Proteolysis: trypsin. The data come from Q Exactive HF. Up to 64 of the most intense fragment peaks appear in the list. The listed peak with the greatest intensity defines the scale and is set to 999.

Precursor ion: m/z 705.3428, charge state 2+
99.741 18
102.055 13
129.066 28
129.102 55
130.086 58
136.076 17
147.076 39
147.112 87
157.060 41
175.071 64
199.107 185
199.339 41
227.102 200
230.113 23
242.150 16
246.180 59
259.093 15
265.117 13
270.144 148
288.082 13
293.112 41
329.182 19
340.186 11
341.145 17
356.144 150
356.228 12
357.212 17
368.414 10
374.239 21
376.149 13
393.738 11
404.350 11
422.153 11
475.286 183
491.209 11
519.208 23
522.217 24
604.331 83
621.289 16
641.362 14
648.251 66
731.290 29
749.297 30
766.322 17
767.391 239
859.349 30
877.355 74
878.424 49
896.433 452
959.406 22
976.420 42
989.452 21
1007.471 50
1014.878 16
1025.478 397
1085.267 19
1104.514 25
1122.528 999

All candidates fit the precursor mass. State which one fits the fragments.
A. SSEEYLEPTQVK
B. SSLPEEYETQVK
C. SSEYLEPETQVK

Result: B, SSLPEEYETQVK. Totals of matched b and y ions: 5 for A, 10 for B and 6 for C.

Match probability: 99%
Peak identities: y9+ (1122.528), y7+ (896.433), y8+ (1025.478), y6+ (767.391), int(PE) (227.102), int(PE-CO) (199.107), y4+ (475.286), int(PEE) (356.144), b3-H2O+ (270.144), y1+ (147.112), y5+ (604.331), int(PEEYE) (648.251), b2+ (175.071), y2+ (246.180), y1-NH3+ (130.086), y1-H2O+ (129.102), y8-H2O+ (1007.471), y7-H2O+ (878.424), b2-H2O+ (157.060), int(EY) (293.112), a2+ (147.076), int(PEEYET) (749.297), y9-H2O+ (1104.514), int(YETQ) (522.217), int(TQ) (230.113), int(PEEY) (519.208), y3+ (374.239), int(TQV) (329.182), y3-NH3+ (357.212), imm Y (136.076), int(EE) (259.093), imm E (102.055), int(EY-CO) (265.117), y3-H2O+ (356.228), int(EEY) (422.153), int(LPE) (340.186)